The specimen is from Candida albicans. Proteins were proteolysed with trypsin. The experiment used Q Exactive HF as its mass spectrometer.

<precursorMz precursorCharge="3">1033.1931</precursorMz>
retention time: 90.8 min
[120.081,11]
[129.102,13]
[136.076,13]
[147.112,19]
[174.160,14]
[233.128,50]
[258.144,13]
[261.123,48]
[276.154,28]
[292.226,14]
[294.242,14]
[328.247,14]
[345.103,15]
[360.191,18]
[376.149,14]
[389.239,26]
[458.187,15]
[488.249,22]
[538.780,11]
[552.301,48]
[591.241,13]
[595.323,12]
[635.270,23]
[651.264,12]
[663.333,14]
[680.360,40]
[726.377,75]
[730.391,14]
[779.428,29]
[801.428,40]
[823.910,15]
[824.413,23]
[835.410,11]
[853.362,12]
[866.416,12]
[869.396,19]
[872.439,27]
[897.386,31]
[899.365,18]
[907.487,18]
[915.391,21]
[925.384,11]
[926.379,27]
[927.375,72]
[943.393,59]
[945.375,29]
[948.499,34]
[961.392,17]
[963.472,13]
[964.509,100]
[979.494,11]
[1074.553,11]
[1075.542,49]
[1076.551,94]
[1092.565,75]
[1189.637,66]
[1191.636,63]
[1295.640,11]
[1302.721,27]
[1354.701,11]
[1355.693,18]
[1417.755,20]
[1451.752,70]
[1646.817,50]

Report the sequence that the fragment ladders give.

The neutral mass of the precursor (m/z 1033.1931, 3+) is 3096.557 Da.

Here is the y series, read from the C-terminus and starting from water plus a proton (19.018):
y1 147.112: +128.094 = K
y2 276.154: +129.042 = E
y3 389.239: +113.085 = L/I
y4 552.301: +163.062 = Y
y5 680.360: +128.059 = Q
y6 779.428: +99.068 = V
y7 907.487: +128.059 = Q
y8 964.509: +57.022 = G
y9 1092.565: +128.056 = Q
y10 1191.636: +99.071 = V
y11 1354.701: +163.065 = Y
y12 1451.752: +97.051 = P
Interval from the last y ion to the full peptide (MH+): 1645.81 = an unread stretch

b series from the N-terminal end, starting value H+ (1.007):
b 730.391: +729.384 = an unread stretch
b 801.428: +71.037 = A
b 948.499: +147.071 = F
b 1076.551: +128.052 = Q
b 1189.637: +113.086 = L/I
b 1302.721: +113.084 = L/I
b 1417.755: +115.034 = D
b 1646.817: +229.062 = possibly D + N

So far the sequence reads [gap 729.384]AFQLLD[gap 229.062]PYVQGQVQYLEK, with masses in place of the unread parts. Mass does not tell L from I, so L stands for either.

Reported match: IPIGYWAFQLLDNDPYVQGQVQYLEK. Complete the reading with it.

729.384: IPIGYW, 729.385 by calculation
229.062: ND, 229.070 by calculation
Whole peptide: calculated 3096.560 Da, measured 3096.557.

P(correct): 98%
Fragment assignments: 147.112 y(1) | 276.154 y(2) | 389.239 y(3) | 552.301 y(4) | 680.360 y(5) | 779.428 y(6) | 907.487 y(7) | 964.509 y(8) | 1092.565 y(9) | 1191.636 y(10) | 1354.701 y(11) | 1451.752 y(12) | 726.377 y(12)^2 | 1075.542 y(18)^2 | 730.391 b(6) | 801.428 b(7) | 948.499 b(8) | 1076.551 b(9) | 1189.637 b(10) | 1302.721 b(11) | 1417.755 b(12) | 1646.817 b(14) | 129.102 y(1)-H2O | 258.144 y(2)-H2O | 663.333 y(5)-NH3 | 1074.553 y(9)-H2O | 233.128 PY-CO internal | 261.123 PY internal | 345.103 DND internal | 360.191 PYV internal | 376.149 DPY internal | 458.187 LDND internal | 488.249 PYVQ internal | 120.081 imm(F) | 136.076 imm(Y) | 1355.693 y(11) iso1